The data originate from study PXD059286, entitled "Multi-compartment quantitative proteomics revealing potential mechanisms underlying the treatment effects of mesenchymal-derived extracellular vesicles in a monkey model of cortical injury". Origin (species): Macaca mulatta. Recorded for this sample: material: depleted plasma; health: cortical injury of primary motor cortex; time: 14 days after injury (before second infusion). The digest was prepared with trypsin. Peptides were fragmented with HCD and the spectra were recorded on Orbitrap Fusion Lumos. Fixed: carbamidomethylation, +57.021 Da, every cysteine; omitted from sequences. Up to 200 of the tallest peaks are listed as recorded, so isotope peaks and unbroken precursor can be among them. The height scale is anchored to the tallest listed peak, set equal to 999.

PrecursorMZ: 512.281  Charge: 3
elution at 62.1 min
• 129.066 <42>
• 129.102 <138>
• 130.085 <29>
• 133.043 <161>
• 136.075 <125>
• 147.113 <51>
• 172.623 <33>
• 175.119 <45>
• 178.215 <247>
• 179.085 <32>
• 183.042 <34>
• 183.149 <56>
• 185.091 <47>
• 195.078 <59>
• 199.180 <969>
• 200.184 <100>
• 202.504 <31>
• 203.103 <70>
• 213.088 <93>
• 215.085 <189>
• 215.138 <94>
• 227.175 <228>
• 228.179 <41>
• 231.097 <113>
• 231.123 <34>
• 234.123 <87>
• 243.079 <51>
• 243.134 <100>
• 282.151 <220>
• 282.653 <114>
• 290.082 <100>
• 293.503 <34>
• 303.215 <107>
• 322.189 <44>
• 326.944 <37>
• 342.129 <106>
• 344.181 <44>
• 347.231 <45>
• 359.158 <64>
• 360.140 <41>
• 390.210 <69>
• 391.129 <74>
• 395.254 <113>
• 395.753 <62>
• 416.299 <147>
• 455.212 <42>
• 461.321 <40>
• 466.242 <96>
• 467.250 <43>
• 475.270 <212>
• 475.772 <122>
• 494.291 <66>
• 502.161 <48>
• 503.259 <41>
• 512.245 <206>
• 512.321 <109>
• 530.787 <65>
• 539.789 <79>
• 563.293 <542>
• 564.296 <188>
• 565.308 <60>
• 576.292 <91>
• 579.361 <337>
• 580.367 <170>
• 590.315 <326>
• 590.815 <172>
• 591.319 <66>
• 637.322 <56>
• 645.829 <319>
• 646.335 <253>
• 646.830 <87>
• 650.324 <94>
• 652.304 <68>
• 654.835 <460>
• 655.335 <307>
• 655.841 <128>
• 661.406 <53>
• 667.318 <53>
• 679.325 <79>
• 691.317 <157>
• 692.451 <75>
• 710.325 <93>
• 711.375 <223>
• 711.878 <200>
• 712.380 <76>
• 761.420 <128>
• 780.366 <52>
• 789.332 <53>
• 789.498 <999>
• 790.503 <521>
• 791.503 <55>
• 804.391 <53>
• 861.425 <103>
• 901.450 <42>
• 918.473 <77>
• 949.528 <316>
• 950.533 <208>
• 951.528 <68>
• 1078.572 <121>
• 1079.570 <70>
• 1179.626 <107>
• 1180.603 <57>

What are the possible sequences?
1. LLETECPLYIRK, very strong, 99%

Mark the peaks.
{"147.11": "y1", "303.22": "y2", "416.30": "y3", "579.36": "y4", "692.45": "y5", "789.50": "y6", "395.25": "y6++", "949.53": "y7", "475.27": "y7++", "1078.57": "y8", "539.79": "y8++", "1179.63": "y9", "590.32": "y9++", "654.84": "y10++", "711.38": "y11++", "227.18": "b2", "129.10": "y1-H2O", "130.09": "y1-NH3", "530.79": "y8-H2O++", "645.83": "y10-H2O++", "199.18": "a2", "203.10": "ET-CO internal", "213.09": "ET-H2O internal", "215.14": "LE-CO internal", "231.10": "ET internal", "243.13": "LE internal", "290.08": "EC internal", "342.13": "ETE-H2O internal", "344.18": "LET internal", "360.14": "ETE internal", "391.13": "TEC internal", "133.04": "imm(C(cam))", "136.08": "imm(Y)", "200.18": "a2 iso1", "228.18": "b2 iso1", "395.75": "y6++ iso1", "475.77": "y7++ iso1", "580.37": "y4 iso1", "590.82": "y9++ iso1", "591.32": "y9++ iso2", "646.34": "y10-H2O++ iso1", "646.83": "y10-H2O++ iso2", "655.34": "y10++ iso1", "655.84": "y10++ iso2", "711.88": "y11++ iso1", "712.38": "y11++ iso2", "790.50": "y6 iso1", "791.50": "y6 iso2", "950.53": "y7 iso1", "951.53": "y7 iso2", "1079.57": "y8 iso1"}
Probably co-isolated: YGIDWASGR (2+, m/z 512.75): y1 175.12, y4 390.21, y5 576.29, y6 691.32, y8 861.43